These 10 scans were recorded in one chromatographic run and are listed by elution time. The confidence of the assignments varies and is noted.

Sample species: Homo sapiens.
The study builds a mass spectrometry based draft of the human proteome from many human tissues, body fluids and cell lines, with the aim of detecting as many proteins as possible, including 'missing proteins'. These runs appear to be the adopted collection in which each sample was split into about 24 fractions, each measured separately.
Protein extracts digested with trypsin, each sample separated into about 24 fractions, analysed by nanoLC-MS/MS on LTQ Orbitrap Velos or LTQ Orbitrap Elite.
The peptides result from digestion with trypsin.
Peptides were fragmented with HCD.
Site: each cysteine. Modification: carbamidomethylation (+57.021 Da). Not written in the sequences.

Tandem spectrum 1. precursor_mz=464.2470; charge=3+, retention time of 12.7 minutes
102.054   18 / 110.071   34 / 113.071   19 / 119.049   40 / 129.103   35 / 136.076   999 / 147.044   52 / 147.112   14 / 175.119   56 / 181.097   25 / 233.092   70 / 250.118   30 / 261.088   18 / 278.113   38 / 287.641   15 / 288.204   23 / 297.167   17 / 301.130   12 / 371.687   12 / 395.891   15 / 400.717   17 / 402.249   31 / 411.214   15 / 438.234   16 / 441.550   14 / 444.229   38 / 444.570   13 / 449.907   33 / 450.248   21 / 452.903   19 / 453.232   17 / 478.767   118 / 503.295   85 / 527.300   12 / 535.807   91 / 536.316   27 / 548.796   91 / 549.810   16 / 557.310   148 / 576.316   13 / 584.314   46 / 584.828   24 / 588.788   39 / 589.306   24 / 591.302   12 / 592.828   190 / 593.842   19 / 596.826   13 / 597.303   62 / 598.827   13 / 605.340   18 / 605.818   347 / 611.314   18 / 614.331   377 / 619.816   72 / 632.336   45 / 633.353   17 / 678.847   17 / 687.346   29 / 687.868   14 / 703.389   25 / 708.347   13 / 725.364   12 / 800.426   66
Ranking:
  YNR(cit)RPAETNLR	80%
  YNRRPAETNLR picked at isotope +1	10%
  YN(deam)RRPAETNLR	5%
Matched peaks, taking the likeliest candidate: 102.054 is Imm-E | 136.076 is Imm-Y | 175.119 is y1 | 250.118 is a2 | 261.088 is b2-NH3 | 278.113 is b2 | 287.641 is b4-NH3^2+ | 288.204 is y2 | 371.687 is b6-NH3^2+ | 400.717 is y7^2+ | 402.249 is y3 | 478.767 is y8^2+ | 503.295 is y4 | 548.796 is y9-NH3^2+ | 557.310 is y9^2+ | 591.302 is b4 | 605.818 is y10-NH3^2+ | 614.331 is y10^2+ | 632.336 is y5 | 800.426 is y7

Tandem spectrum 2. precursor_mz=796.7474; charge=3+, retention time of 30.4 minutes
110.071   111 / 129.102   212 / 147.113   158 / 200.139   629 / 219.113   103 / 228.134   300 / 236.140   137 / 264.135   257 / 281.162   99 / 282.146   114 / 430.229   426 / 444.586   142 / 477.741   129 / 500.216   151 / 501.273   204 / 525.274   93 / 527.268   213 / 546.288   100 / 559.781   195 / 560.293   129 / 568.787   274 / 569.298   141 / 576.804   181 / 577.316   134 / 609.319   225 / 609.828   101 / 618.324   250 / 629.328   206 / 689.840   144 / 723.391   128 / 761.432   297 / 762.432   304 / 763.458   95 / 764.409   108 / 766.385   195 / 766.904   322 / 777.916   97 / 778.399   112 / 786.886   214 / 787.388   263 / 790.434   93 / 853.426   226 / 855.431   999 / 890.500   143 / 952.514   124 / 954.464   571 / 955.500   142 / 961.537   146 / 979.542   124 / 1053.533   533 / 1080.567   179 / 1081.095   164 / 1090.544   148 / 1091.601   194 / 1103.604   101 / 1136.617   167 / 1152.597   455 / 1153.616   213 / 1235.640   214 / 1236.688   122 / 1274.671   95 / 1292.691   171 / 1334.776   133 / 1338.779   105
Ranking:
  NILDRQDPPSVVVTSHQAPGEK picked at isotope +1	90%
Modified residues: none | Theoretical neutral mass: 2386.2241 Da
Matched peaks: 110.071 is Imm-H | 129.102 is y1-H2O | 147.113 is y1 | 200.139 is a2 | 228.134 is b2 | 264.135 is int PPS-H2O | 282.146 is int PPS | 430.229 is y4 | 477.741 is y9^2+ | 501.273 is y5 | 525.274 is b9^2+ | 527.268 is y10^2+ | 559.781 is b10-H2O^2+ | 568.787 is b10^2+ | 576.804 is y11^2+ | 609.319 is b11-H2O^2+ | 618.324 is b11^2+ | 629.328 is y6 | 723.391 is b6-NH3 | 766.385 is y7 | 766.904 is y15^2+ | 853.426 is y8 | 855.431 is b7 | 954.464 is y9 | 1053.533 is y10 | 1080.567 is y20^2+ | 1152.597 is y11 | 1235.640 is b11

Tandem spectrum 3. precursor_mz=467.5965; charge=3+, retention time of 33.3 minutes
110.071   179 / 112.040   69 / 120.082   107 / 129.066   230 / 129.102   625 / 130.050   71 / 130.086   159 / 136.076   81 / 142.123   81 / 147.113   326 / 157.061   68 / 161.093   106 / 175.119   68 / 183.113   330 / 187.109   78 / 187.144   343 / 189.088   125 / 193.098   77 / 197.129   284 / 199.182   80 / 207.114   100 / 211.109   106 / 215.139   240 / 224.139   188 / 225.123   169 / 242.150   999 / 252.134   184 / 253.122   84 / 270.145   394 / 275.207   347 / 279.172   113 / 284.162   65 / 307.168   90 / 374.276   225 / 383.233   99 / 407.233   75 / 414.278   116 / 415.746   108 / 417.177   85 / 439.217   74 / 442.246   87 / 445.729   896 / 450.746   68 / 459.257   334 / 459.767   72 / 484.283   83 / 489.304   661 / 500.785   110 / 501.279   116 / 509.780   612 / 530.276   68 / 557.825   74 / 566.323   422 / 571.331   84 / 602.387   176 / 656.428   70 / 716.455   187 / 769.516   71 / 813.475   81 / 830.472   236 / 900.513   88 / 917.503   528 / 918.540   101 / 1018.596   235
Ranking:
  (ac)-NILTSNNIDVKK	99%
Modified residues: acetylation on the N-terminus | Theoretical neutral mass: 1399.7671 Da
Matched peaks: 129.066 is a1 | 129.102 is y1-H2O | 130.086 is y1-NH3 | 147.113 is y1 | 157.061 is b1 | 161.093 is int TS-CO | 187.144 is int LT-CO | 189.088 is int TS | 197.129 is int LT-H2O | 215.139 is int LT | 242.150 is a2 | 252.134 is b2-H2O | 253.122 is b2-NH3 | 270.145 is b2 | 275.207 is y2 | 374.276 is y3 | 383.233 is b3 | 407.233 is y7-NH3^2+ | 415.746 is y7^2+ | 450.746 is y8-NH3^2+ | 459.257 is y8^2+ | 484.283 is b4 | 489.304 is y4 | 509.780 is y9^2+ | 566.323 is y10^2+ | 602.387 is y5 | 830.472 is y7 | 917.503 is y8

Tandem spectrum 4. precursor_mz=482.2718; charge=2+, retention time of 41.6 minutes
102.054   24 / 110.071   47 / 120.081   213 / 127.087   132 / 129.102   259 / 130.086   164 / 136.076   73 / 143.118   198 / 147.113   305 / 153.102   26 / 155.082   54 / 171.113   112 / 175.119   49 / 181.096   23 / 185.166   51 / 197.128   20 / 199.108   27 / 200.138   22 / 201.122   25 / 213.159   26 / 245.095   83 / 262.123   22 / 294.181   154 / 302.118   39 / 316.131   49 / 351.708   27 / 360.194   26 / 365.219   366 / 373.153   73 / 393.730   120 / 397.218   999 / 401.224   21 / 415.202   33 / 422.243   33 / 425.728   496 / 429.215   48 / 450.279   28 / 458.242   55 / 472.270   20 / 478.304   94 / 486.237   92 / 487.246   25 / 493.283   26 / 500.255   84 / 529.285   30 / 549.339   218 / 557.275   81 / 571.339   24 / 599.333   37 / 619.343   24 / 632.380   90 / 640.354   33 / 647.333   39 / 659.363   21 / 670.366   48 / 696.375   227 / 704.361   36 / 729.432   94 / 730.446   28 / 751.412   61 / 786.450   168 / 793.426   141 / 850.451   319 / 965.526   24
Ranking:
  LGPM(ox)ALAFK	99%
Modified residues: oxidation on M4 | Theoretical neutral mass: 962.5259 Da
Matched peaks: 120.081 is Imm-F | 127.087 is int GP-CO | 129.102 is y1-H2O | 130.086 is y1-NH3 | 143.118 is a2 | 147.113 is y1 | 153.102 is b2-H2O | 155.082 is int GP | 171.113 is b2 | 245.095 is int PM(ox) | 294.181 is y2 | 302.118 is int GPM(ox) | 316.131 is int PM(ox)A | 365.219 is y3 | 373.153 is int GPM(ox)A | 393.730 is y8-CH4SO^2+ | 397.218 is y7^2+ | 415.202 is b4 | 422.243 is b5-CH4SO | 425.728 is y8^2+ | 429.215 is int PM(ox)AL | 458.242 is a5 | 478.304 is y4 | 486.237 is b5 | 500.255 is int PM(ox)ALA | 549.339 is y5 | 632.380 is y6-CH4SO | 670.366 is b7 | 696.375 is y6 | 729.432 is y7-CH4SO | 786.450 is y8-CH4SO | 793.426 is y7 | 850.451 is y8

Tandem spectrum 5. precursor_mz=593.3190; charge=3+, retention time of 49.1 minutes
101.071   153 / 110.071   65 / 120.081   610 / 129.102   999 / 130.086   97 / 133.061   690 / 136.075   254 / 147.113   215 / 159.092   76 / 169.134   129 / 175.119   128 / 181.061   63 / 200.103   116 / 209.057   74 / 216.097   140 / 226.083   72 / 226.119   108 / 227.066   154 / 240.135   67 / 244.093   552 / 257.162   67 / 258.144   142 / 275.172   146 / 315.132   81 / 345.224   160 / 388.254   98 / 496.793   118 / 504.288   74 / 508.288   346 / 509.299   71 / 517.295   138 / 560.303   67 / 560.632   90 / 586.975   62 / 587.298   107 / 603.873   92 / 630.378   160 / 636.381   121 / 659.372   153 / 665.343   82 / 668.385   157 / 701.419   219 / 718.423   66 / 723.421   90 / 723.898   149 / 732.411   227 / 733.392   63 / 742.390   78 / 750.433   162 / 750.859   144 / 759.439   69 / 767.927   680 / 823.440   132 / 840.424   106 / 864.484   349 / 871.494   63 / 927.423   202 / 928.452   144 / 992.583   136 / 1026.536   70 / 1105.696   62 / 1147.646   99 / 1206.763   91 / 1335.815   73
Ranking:
  DQAQETLKYALELQK	99%
Modified residues: none | Theoretical neutral mass: 1776.9258 Da
Matched peaks: 101.071 is Imm-Q | 129.102 is y1-H2O | 130.086 is y1-NH3 | 136.075 is Imm-Y | 147.113 is y1 | 200.103 is int QA | 216.097 is a2 | 226.083 is b2-H2O | 227.066 is b2-NH3 | 244.093 is b2 | 257.162 is y2-H2O | 258.144 is y2-NH3 | 275.172 is y2 | 315.132 is b3 | 388.254 is y3 | 496.793 is y8^2+ | 517.295 is y4 | 630.378 is y5 | 659.372 is y11-H2O^2+ | 668.385 is y11^2+ | 701.419 is y6 | 723.898 is y12-NH3^2+ | 732.411 is y12^2+ | 767.927 is y13^2+ | 823.440 is y14-NH3^2+ | 864.484 is y7 | 992.583 is y8

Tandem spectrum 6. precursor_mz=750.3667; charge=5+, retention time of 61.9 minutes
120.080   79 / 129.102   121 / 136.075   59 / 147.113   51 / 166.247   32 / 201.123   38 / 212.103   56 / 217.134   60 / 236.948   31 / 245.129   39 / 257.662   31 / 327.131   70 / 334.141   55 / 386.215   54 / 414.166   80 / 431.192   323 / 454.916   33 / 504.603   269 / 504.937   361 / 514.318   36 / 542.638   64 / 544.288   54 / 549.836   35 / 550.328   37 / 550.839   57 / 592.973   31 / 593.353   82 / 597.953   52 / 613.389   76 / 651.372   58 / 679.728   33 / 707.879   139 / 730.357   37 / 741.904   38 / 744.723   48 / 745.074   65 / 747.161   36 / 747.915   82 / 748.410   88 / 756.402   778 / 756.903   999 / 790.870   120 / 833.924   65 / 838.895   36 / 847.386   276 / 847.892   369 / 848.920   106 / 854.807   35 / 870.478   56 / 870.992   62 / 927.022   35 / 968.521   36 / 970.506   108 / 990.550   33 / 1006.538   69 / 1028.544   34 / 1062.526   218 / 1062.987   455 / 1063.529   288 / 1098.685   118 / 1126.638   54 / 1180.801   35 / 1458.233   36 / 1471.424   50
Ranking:
  LKEQECDVKDYGDLPFADIPNDSPFQIVKNPR	60%
  anything else	40%
Matched peaks: 120.080 is Imm-F | 136.075 is Imm-Y | 257.662 is y4^2+ | 327.131 is int PND | 334.141 is int FAD | 386.215 is y3 | 414.166 is int PNDS | 431.192 is int PFAD | 504.603 is y13^3+ | 504.937 is y13^3+ M+1 | 514.318 is y4 | 613.389 is y5 | 707.879 is y12^2+ | 756.402 is y13^2+ | 756.903 is y13^2+ M+1 | 847.386 is b14^2+ | 847.892 is b14^2+ M+1 | 970.506 is y17-H2O^2+

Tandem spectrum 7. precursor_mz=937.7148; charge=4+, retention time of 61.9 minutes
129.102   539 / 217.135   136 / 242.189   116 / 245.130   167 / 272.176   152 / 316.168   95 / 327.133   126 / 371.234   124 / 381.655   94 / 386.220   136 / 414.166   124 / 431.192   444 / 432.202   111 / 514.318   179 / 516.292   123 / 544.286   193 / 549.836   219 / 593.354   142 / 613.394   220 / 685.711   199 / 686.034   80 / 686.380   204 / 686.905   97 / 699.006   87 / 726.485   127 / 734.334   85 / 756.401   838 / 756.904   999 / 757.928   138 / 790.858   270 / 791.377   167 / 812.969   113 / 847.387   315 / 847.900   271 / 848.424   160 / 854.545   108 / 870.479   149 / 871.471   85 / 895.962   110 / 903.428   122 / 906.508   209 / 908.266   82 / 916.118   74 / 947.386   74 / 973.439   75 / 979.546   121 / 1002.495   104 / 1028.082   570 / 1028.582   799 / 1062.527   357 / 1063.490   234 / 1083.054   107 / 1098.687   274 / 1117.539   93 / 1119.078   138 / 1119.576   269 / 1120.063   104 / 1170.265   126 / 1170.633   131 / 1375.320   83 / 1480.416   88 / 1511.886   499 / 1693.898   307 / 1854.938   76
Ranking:
  LKEQECDVKDYGDLPFADIPNDSPFQIVKNPR	90%
Modified residues: only the fixed ones | Theoretical neutral mass: 3746.8250 Da
Matched peaks: 242.189 is b2 | 272.176 is y2 | 371.234 is b3 | 386.220 is y3 | 514.318 is y4 | 549.836 is y9^2+ | 593.354 is y10^2+ | 613.394 is y5 | 685.711 is y18^3+ | 756.401 is y13^2+ | 756.904 is y13^2+ M+1 | 790.858 is b13^2+ | 847.387 is b14^2+ | 854.545 is y7 | 870.479 is y15^2+ | 1170.633 is y21^2+

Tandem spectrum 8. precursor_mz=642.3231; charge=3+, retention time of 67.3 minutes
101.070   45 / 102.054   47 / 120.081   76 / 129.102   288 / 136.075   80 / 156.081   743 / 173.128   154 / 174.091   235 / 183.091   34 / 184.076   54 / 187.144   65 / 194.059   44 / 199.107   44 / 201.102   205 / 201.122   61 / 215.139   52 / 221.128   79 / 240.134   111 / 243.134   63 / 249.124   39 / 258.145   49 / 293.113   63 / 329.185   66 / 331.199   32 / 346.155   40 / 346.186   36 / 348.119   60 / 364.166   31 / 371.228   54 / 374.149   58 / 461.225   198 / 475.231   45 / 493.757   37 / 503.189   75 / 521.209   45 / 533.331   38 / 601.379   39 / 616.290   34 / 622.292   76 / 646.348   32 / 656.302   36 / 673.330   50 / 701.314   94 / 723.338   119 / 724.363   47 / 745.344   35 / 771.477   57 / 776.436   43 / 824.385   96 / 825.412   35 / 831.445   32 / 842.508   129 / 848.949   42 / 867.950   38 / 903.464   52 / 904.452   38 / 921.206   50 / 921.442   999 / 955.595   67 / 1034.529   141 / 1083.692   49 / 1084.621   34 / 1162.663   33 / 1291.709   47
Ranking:
  (ac)-WYEIEKIPTTFENGR	99%
Modified residues: acetylation on the N-terminus | Theoretical neutral mass: 1923.9367 Da
Matched peaks: 102.054 is Imm-E | 120.081 is Imm-F | 136.075 is Imm-Y | 201.102 is a1 | 346.186 is y3 | 364.166 is a2 | 371.228 is int IEK | 374.149 is b2-H2O | 461.225 is y8^2+ | 475.231 is y4 | 493.757 is b7-H2O^2+ | 503.189 is b3-H2O | 521.209 is b3 | 622.292 is y5 | 646.348 is y11^2+ | 723.338 is y6 | 824.385 is y7 | 921.442 is y8 | 1034.529 is y9

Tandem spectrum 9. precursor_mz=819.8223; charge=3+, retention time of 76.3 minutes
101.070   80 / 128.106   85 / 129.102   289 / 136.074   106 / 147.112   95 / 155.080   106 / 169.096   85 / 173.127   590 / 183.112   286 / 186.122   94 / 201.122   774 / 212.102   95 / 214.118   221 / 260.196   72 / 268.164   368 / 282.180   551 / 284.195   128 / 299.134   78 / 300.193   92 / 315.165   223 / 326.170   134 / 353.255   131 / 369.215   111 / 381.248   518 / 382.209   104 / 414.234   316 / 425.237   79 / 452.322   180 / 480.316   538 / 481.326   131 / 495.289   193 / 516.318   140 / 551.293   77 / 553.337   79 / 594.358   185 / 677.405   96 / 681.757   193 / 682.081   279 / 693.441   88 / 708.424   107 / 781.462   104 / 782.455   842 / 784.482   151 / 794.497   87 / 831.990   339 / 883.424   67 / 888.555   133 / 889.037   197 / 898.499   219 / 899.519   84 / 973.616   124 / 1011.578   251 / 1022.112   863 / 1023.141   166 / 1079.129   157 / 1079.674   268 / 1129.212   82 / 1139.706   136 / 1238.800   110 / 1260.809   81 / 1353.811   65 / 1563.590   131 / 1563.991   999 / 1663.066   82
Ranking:
  VTVNPGLLVPLDVKLDPAVQQLK picked at isotope +1	90%
Modified residues: none | Theoretical neutral mass: 2455.4414 Da
Matched peaks: 101.070 is Imm-Q | 129.102 is y1-H2O | 147.112 is y1 | 155.080 is int PG | 169.096 is int PA | 173.127 is a2 | 183.112 is b2-H2O | 186.122 is int VN-CO | 201.122 is b2 | 212.102 is int NP | 214.118 is int VN | 260.196 is y2 | 268.164 is int PGL | 282.180 is b3-H2O | 284.195 is int GLL | 300.193 is b3 | 315.165 is int TVN | 326.170 is int PLD | 381.248 is int PGLL | 382.209 is int NPGL | 414.234 is b4 | 425.237 is int VPLD | 480.316 is int PGLLV | 516.318 is y4 | 553.337 is int PLDVK | 782.455 is y14^2+ | 831.990 is y15^2+ | 898.499 is y8 | 1011.578 is y9 | 1022.112 is y19^2+ | 1079.129 is y20^2+

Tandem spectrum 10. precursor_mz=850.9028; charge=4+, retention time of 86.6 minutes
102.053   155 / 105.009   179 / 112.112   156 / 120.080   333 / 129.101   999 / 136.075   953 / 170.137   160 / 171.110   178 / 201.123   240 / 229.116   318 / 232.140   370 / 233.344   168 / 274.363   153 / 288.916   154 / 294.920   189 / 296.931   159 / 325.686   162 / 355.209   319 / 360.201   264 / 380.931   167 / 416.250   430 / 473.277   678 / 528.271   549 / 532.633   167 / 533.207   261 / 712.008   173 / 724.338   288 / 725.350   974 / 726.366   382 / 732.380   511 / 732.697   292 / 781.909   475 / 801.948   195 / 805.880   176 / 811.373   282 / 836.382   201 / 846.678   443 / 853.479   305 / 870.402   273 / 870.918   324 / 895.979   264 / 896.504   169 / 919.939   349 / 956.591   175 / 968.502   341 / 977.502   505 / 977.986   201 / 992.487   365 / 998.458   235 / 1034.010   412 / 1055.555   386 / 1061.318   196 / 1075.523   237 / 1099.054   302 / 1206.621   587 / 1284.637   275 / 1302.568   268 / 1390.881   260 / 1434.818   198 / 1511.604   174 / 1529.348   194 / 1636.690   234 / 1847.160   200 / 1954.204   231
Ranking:
  AREDIFMETLKDIVEYYNDSN(deam)GSHVLQGR	90%
Modified residues: deamidation on N21 | Theoretical neutral mass: 3399.6041 Da
Matched peaks: 120.080 is Imm-F | 136.075 is Imm-Y | 232.140 is y2 | 355.209 is y6^2+ | 360.201 is y3 | 473.277 is y4 | 528.271 is y10^2+ | 724.338 is y13^2+ | 725.350 is b12^2+ | 732.380 is b6 | 781.909 is b13^2+ | 805.880 is y14^2+ | 853.479 is y8 | 870.402 is y15^2+ | 895.979 is b15^2+ | 919.939 is y16^2+ | 968.502 is y9 | 977.502 is b16^2+